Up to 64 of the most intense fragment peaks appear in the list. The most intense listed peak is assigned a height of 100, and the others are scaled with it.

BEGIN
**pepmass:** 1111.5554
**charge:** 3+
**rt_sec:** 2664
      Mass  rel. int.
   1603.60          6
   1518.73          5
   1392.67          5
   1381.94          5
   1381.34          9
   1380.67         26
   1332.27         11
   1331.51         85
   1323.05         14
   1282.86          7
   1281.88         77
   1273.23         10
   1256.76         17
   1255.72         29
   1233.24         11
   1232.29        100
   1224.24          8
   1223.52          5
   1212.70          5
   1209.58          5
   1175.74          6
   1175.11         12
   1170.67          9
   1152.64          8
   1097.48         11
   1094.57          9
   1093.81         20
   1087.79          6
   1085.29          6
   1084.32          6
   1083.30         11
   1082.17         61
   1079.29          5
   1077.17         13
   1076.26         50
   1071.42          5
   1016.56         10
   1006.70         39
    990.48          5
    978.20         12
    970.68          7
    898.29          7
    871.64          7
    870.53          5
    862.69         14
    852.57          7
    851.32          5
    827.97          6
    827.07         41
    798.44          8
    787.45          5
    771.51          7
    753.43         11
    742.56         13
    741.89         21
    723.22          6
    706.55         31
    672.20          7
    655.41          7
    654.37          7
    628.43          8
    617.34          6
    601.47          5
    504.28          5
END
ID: AEGTTLVVVNSVC[+47.9847]GC[+57.0215]AAGLARPAATQAVLQNDK
P(correct): 90%
Also possible: none
From protein: Bacilliredoxin BrxA (brxA, P54170)
Protein positions: 41-73
Measured neutral mass: 3331.644 Da
Order not fixed by the main ion series: A1-L6, C15-A16, P22-A24, A27-V28, Q30-K33
Fragment assignments: 504.28: y4, 617.34: y5, 628.43: y12++, 654.37: b7-H2O, 672.20: b7, 706.55: y13++, 741.89: y14++, 753.43: b8-H2O, 771.51: b8, 787.45: y7, 798.44: y15++, 827.07: y16++, 852.57: b9-H2O, 862.69: y17++, 870.53: b9, 978.20: y19++, 1006.70: y20++, 1016.56: y9, 1071.42: b11, 1082.17: y21++, 1152.64: b12-H2O, 1170.67: b12, 1175.11: y23++, 1209.58: b25++, 1232.29: y24++, 1255.72: y12, 1256.76: y12 isotope, 1281.88: y25++, 1331.51: y26++, 1380.67: y27++

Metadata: The sample comes from Bacillus subtilis subsp. subtilis str. 168. Conditions of this sample: strain: 168 trp+; material: cells (intracellular proteins); extract: Lys-C digest; method: LTQ Orbitrap Elite, CID. The peptide ions were fragmented by CID. Expect fragment mass errors of up to 0.5 m/z.